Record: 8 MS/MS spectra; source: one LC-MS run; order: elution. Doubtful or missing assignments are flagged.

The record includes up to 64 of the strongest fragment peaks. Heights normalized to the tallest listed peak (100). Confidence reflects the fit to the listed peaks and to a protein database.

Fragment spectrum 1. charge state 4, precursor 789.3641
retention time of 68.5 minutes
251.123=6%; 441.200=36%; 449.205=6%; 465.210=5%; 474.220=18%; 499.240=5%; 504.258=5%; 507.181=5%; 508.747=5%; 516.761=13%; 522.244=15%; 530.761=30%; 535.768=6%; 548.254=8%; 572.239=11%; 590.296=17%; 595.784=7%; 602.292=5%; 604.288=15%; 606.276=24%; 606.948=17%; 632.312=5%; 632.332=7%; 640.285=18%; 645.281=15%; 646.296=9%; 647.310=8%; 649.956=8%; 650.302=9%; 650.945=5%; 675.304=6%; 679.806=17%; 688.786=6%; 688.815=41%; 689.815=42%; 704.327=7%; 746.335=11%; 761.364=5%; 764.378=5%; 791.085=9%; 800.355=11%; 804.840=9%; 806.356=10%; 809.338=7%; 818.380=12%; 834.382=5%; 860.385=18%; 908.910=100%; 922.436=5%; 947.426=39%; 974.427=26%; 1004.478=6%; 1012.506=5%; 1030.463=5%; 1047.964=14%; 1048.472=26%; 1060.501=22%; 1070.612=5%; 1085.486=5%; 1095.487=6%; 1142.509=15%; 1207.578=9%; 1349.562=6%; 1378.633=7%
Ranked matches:
1) FGEQNKNEIFMPIDDPHGYIQC[Carbamidomethyl]AM[Oxidation]NR[Methyl] (prob. 85%)
Assigned peaks:
251.123=6% [?]; 441.200=36% [int PIDD]; 449.205=6% [?]; 465.210=5% [b8-H2O++]; 474.220=18% [b8++]; 499.240=5% [?]; 504.258=5% [?]; 507.181=5% [?]; 508.747=5% [?]; 516.761=13% [?]; 522.244=15% [b9-NH3++]; 530.761=30% [b9++]; 535.768=6% [?]; 548.254=8% [?]; 572.239=11% [?]; 590.296=17% [?]; 595.784=7% [b10-NH3++]; 602.292=5% [?]; 604.288=15% [b10++]; 606.276=24% [y15+++]; 606.948=17% [?]; 632.312=5% [?]; 632.332=7% [?]; 640.285=18% [y10++]; 645.281=15% [?]; 646.296=9% [?]; 647.310=8% [?]; 649.956=8% [y16+++]; 650.302=9% [?]; 650.945=5% [?]; 675.304=6% [?]; 679.806=17% [?]; 688.786=6% [?]; 688.815=41% [y11++]; 689.815=42% [?]; 704.327=7% [b6]; 746.335=11% [y12++]; 761.364=5% [?]; 764.378=5% [?]; 791.085=9% [?]; 800.355=11% [b7-H2O]; 804.840=9% [?]; 806.356=10% [?]; 809.338=7% [y6]; 818.380=12% [b7]; 834.382=5% [?]; 860.385=18% [y14++]; 908.910=100% [y15++]; 922.436=5% [y7]; 947.426=39% [b8]; 974.427=26% [y16++]; 1004.478=6% [?]; 1012.506=5% [?]; 1030.463=5% [?]; 1047.964=14% [y17++]; 1048.472=26% [y17++ iso1]; 1060.501=22% [b9]; 1070.612=5% [?]; 1085.486=5% [y8]; 1095.487=6% [y18-H2O++]; 1142.509=15% [y9]; 1207.578=9% [b10]; 1349.562=6% [?]; 1378.633=7% [?]

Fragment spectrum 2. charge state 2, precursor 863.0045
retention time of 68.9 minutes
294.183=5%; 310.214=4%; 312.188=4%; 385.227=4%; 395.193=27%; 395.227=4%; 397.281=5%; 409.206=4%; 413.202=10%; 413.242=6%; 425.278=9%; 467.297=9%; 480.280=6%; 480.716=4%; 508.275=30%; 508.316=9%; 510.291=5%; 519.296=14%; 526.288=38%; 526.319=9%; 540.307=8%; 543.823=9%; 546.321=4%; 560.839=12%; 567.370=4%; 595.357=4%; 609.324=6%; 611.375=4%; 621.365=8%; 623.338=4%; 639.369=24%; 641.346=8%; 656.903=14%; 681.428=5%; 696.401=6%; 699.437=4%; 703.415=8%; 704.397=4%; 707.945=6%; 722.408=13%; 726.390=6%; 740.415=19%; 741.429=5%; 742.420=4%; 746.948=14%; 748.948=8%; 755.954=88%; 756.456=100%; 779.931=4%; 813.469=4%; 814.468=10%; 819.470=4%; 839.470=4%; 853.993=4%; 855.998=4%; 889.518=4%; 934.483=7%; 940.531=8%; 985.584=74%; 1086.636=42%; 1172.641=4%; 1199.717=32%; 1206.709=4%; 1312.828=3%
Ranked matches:
1) VDPTILTPK[Carbamidomethyl]AIQMLK (prob. 75%)
Assigned peaks:
294.183=5% [?]; 310.214=4% [?]; 312.188=4% [?]; 385.227=4% [?]; 395.193=27% [b4-H2O]; 395.227=4% [?]; 397.281=5% [?]; 409.206=4% [?]; 413.202=10% [b4]; 413.242=6% [?]; 425.278=9% [int PTIL]; 467.297=9% [int PK[Carbamidomethyl]AI]; 480.280=6% [?]; 480.716=4% [?]; 508.275=30% [b5-H2O]; 508.316=9% [?]; 510.291=5% [?]; 519.296=14% [y4]; 526.288=38% [b5]; 526.319=9% [int PTILT]; 540.307=8% [?]; 543.823=9% [y9++]; 546.321=4% [?]; 560.839=12% [?]; 567.370=4% [?]; 595.357=4% [int PK[Carbamidomethyl]AIQ]; 609.324=6% [?]; 611.375=4% [a6]; 621.365=8% [b6-H2O]; 623.338=4% [?]; 639.369=24% [b6]; 641.346=8% [?]; 656.903=14% [y11++]; 681.428=5% [?]; 696.401=6% [?]; 699.437=4% [?]; 703.415=8% [y6]; 704.397=4% [?]; 707.945=6% [?]; 722.408=13% [b7-H2O]; 726.390=6% [?]; 740.415=19% [b7]; 741.429=5% [?]; 742.420=4% [?]; 746.948=14% [y13-H2O++]; 748.948=8% [?]; 755.954=88% [y13++]; 756.456=100% [y13++ iso1]; 779.931=4% [?]; 813.469=4% [y14++]; 814.468=10% [?]; 819.470=4% [b8-H2O]; 839.470=4% [?]; 853.993=4% [parent-H2O++]; 855.998=4% [?]; 889.518=4% [?]; 934.483=7% [?]; 940.531=8% [?]; 985.584=74% [y8]; 1086.636=42% [y9]; 1172.641=4% [?]; 1199.717=32% [y10]; 1206.709=4% [b11]; 1312.828=3% [?]

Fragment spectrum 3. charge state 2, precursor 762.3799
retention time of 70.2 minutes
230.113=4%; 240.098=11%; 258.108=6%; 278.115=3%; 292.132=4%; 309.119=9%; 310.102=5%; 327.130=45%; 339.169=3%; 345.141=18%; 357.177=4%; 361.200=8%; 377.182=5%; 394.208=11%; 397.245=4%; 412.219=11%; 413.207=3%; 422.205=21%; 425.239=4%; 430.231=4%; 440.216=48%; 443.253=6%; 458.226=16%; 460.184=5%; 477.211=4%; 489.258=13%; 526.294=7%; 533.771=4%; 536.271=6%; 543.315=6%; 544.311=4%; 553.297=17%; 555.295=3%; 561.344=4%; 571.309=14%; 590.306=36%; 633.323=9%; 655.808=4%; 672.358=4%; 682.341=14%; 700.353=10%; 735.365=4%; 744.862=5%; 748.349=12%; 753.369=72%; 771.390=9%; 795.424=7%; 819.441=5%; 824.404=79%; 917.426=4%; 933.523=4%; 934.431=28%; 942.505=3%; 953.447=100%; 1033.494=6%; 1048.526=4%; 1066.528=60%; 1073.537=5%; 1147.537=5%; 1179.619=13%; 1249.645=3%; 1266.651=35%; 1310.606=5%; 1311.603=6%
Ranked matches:
1) EQSLIEAFN[Deamidated]QWR selected as M+2 (prob. 50%)
2) EQSLIEAFNQWR selected as M+3 (prob. 40%)
Deamidation and a 13C precursor both add about 1 Da.
Assigned peaks (top candidate):
230.113=4% [a2]; 240.098=11% [b2-H2O]; 258.108=6% [b2]; 278.115=3% [?]; 292.132=4% [?]; 309.119=9% [?]; 310.102=5% [?]; 327.130=45% [b3-H2O]; 339.169=3% [?]; 345.141=18% [b3]; 357.177=4% [?]; 361.200=8% [y2]; 377.182=5% [?]; 394.208=11% [?]; 397.245=4% [?]; 412.219=11% [?]; 413.207=3% [?]; 422.205=21% [?]; 425.239=4% [?]; 430.231=4% [a4]; 440.216=48% [b4-H2O]; 443.253=6% [int SLIE]; 458.226=16% [b4]; 460.184=5% [?]; 477.211=4% [?]; 489.258=13% [y3]; 526.294=7% [?]; 533.771=4% [?]; 536.271=6% [?]; 543.315=6% [a5]; 544.311=4% [?]; 553.297=17% [b5-H2O]; 555.295=3% [?]; 561.344=4% [?]; 571.309=14% [b5]; 590.306=36% [?]; 633.323=9% [?]; 655.808=4% [?]; 672.358=4% [a6]; 682.341=14% [b6-H2O]; 700.353=10% [b6]; 735.365=4% [?]; 744.862=5% [?]; 748.349=12% [?]; 753.369=72% [?]; 771.390=9% [b7]; 795.424=7% [?]; 819.441=5% [?]; 824.404=79% [?]; 917.426=4% [?]; 933.523=4% [?]; 934.431=28% [?]; 942.505=3% [?]; 953.447=100% [?]; 1033.494=6% [b9]; 1048.526=4% [?]; 1066.528=60% [?]; 1073.537=5% [?]; 1147.537=5% [?]; 1179.619=13% [?]; 1249.645=3% [?]; 1266.651=35% [?]; 1310.606=5% [?]; 1311.603=6% [?]

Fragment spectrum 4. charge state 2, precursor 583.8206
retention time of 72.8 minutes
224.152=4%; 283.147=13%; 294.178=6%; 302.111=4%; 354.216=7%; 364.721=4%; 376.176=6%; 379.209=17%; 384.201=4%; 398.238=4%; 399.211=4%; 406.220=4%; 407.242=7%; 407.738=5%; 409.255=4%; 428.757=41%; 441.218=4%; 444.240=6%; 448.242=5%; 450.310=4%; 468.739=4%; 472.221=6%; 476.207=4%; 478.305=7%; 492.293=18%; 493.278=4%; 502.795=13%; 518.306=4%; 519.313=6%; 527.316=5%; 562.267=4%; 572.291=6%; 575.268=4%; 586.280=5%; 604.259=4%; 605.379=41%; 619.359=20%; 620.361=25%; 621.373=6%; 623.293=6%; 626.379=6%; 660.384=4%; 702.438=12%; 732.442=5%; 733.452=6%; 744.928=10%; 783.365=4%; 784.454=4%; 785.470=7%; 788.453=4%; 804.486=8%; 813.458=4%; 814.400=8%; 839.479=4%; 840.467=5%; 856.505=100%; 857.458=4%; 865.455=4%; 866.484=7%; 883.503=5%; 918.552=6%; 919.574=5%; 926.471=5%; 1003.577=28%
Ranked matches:
1) YFAT[Dehydrated]PLLFGR (prob. 90%)
Assigned peaks:
224.152=4% [?]; 283.147=13% [a2]; 294.178=6% [?]; 302.111=4% [?]; 354.216=7% [?]; 364.721=4% [?]; 376.176=6% [?]; 379.209=17% [y3]; 384.201=4% [?]; 398.238=4% [?]; 399.211=4% [?]; 406.220=4% [?]; 407.242=7% [?]; 407.738=5% [?]; 409.255=4% [?]; 428.757=41% [y8++]; 441.218=4% [?]; 444.240=6% [?]; 448.242=5% [?]; 450.310=4% [?]; 468.739=4% [?]; 472.221=6% [?]; 476.207=4% [?]; 478.305=7% [?]; 492.293=18% [y4]; 493.278=4% [?]; 502.795=13% [?]; 518.306=4% [?]; 519.313=6% [?]; 527.316=5% [?]; 562.267=4% [b5]; 572.291=6% [?]; 575.268=4% [?]; 586.280=5% [?]; 604.259=4% [?]; 605.379=41% [y5]; 619.359=20% [?]; 620.361=25% [?]; 621.373=6% [?]; 623.293=6% [?]; 626.379=6% [?]; 660.384=4% [?]; 702.438=12% [y6]; 732.442=5% [?]; 733.452=6% [?]; 744.928=10% [?]; 783.365=4% [?]; 784.454=4% [?]; 785.470=7% [y7]; 788.453=4% [?]; 804.486=8% [?]; 813.458=4% [?]; 814.400=8% [?]; 839.479=4% [y8-NH3]; 840.467=5% [?]; 856.505=100% [y8]; 857.458=4% [?]; 865.455=4% [?]; 866.484=7% [?]; 883.503=5% [?]; 918.552=6% [?]; 919.574=5% [?]; 926.471=5% [?]; 1003.577=28% [y9]

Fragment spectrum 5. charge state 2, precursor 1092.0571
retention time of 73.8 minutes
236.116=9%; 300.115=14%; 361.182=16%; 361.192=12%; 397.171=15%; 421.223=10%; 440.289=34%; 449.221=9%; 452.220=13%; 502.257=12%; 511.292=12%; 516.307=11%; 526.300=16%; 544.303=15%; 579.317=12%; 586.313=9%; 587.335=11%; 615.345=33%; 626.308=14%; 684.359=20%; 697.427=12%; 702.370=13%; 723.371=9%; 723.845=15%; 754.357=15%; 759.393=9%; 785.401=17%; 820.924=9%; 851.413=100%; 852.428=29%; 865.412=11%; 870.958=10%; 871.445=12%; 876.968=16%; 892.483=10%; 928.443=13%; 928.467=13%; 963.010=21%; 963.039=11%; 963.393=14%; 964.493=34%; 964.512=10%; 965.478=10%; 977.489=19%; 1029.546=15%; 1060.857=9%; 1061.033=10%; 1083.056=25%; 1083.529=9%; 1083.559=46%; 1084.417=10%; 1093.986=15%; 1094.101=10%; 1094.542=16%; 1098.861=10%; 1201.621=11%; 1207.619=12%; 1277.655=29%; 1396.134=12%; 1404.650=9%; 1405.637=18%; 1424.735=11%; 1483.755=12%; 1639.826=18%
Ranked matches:
1) ETSLLASGFALELPQQHADR (prob. 99%)
Assigned peaks:
236.116=9% [?]; 300.115=14% [b3-H2O]; 361.182=16% [y3]; 361.192=12% [?]; 397.171=15% [?]; 421.223=10% [?]; 440.289=34% [?]; 449.221=9% [?]; 452.220=13% [?]; 502.257=12% [?]; 511.292=12% [?]; 516.307=11% [a5]; 526.300=16% [?]; 544.303=15% [b5]; 579.317=12% [?]; 586.313=9% [?]; 587.335=11% [?]; 615.345=33% [b6]; 626.308=14% [y5]; 684.359=20% [b7-H2O]; 697.427=12% [?]; 702.370=13% [b7]; 723.371=9% [?]; 723.845=15% [?]; 754.357=15% [y6]; 759.393=9% [b8]; 785.401=17% [?]; 820.924=9% [?]; 851.413=100% [y7]; 852.428=29% [?]; 865.412=11% [?]; 870.958=10% [?]; 871.445=12% [?]; 876.968=16% [y16++]; 892.483=10% [?]; 928.443=13% [?]; 928.467=13% [?]; 963.010=21% [?]; 963.039=11% [?]; 963.393=14% [?]; 964.493=34% [y8]; 964.512=10% [?]; 965.478=10% [?]; 977.489=19% [b10]; 1029.546=15% [?]; 1060.857=9% [?]; 1061.033=10% [?]; 1083.056=25% [parent-H2O++]; 1083.529=9% [?]; 1083.559=46% [parent-NH3++]; 1084.417=10% [?]; 1093.986=15% [?]; 1094.101=10% [?]; 1094.542=16% [?]; 1098.861=10% [?]; 1201.621=11% [b12-H2O]; 1207.619=12% [?]; 1277.655=29% [y11]; 1396.134=12% [?]; 1404.650=9% [?]; 1405.637=18% [?]; 1424.735=11% [y12]; 1483.755=12% [?]; 1639.826=18% [y15]

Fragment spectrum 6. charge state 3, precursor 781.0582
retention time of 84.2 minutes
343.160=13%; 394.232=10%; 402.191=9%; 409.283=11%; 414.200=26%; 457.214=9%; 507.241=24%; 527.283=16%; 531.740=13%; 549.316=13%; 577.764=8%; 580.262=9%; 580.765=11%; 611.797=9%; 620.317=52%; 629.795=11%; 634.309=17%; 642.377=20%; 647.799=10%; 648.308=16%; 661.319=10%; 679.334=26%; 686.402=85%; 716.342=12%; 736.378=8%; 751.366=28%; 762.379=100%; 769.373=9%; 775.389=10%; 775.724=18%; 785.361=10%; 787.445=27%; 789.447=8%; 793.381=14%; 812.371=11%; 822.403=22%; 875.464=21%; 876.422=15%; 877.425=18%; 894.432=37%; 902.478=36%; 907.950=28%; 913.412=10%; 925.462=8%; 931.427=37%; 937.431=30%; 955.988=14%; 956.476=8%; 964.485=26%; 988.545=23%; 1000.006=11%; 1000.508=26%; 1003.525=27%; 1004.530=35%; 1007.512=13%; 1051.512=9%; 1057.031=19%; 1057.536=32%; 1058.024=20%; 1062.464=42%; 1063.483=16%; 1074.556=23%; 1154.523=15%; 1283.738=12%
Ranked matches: no reliable match

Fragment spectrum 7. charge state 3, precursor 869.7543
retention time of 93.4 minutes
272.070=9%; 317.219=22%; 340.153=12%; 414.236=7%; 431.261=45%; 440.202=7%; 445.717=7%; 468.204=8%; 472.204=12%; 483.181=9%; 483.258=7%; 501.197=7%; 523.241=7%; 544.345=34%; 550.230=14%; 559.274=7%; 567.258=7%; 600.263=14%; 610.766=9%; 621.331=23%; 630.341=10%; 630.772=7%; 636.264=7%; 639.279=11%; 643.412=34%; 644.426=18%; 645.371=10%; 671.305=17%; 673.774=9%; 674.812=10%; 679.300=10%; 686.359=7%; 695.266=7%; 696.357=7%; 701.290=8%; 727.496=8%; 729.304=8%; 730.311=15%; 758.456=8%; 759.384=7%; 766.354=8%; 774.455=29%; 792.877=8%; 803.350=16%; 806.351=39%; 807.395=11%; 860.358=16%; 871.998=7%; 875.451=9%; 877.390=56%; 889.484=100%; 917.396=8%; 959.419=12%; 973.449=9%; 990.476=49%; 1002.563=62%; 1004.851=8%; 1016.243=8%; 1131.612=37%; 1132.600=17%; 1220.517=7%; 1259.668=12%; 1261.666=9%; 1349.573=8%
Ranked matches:
1) LFEC[Carbamidomethyl]QQALN[Deamidated]DGAQEIDMVINIGK (prob. 90%)
Assigned peaks:
272.070=9% [?]; 317.219=22% [y3]; 340.153=12% [?]; 414.236=7% [y4-NH3]; 431.261=45% [y4]; 440.202=7% [?]; 445.717=7% [?]; 468.204=8% [?]; 472.204=12% [?]; 483.181=9% [?]; 483.258=7% [?]; 501.197=7% [?]; 523.241=7% [?]; 544.345=34% [y5]; 550.230=14% [b4]; 559.274=7% [?]; 567.258=7% [?]; 600.263=14% [?]; 610.766=9% [?]; 621.331=23% [y11-H2O++]; 630.341=10% [y11++]; 630.772=7% [?]; 636.264=7% [?]; 639.279=11% [?]; 643.412=34% [y6]; 644.426=18% [?]; 645.371=10% [?]; 671.305=17% [?]; 673.774=9% [?]; 674.812=10% [?]; 679.300=10% [?]; 686.359=7% [?]; 695.266=7% [?]; 696.357=7% [?]; 701.290=8% [?]; 727.496=8% [?]; 729.304=8% [?]; 730.311=15% [?]; 758.456=8% [?]; 759.384=7% [?]; 766.354=8% [?]; 774.455=29% [y7]; 792.877=8% [?]; 803.350=16% [?]; 806.351=39% [b6]; 807.395=11% [?]; 860.358=16% [b7-NH3]; 871.998=7% [?]; 875.451=9% [?]; 877.390=56% [b7]; 889.484=100% [y8]; 917.396=8% [?]; 959.419=12% [?]; 973.449=9% [b8-NH3]; 990.476=49% [b8]; 1002.563=62% [y9]; 1004.851=8% [?]; 1016.243=8% [?]; 1131.612=37% [y10]; 1132.600=17% [?]; 1220.517=7% [b10]; 1259.668=12% [y11]; 1261.666=9% [?]; 1349.573=8% [?]

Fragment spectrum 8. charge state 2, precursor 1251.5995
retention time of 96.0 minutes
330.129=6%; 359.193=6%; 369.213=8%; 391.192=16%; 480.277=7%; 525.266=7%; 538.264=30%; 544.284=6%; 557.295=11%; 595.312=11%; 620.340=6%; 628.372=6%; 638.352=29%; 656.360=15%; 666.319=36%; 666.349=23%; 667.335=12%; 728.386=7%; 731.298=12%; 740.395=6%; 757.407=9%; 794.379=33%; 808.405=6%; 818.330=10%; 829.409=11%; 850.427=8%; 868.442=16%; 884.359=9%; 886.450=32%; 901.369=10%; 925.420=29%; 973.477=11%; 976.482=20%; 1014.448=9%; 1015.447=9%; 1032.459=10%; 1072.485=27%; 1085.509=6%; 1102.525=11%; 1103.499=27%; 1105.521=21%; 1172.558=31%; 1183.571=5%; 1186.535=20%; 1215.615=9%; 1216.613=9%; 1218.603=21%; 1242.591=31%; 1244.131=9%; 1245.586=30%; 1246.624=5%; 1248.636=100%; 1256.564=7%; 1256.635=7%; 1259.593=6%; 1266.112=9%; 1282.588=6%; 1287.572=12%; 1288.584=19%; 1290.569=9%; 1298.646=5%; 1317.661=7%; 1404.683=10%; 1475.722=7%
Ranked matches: unknown

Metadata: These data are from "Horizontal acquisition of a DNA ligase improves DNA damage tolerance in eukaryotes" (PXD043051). The material is from Adineta vaga. The sample: material: whole animal soluble protein extract. For digestion, trypsin was used. Acquisition was done on timsTOF Pro.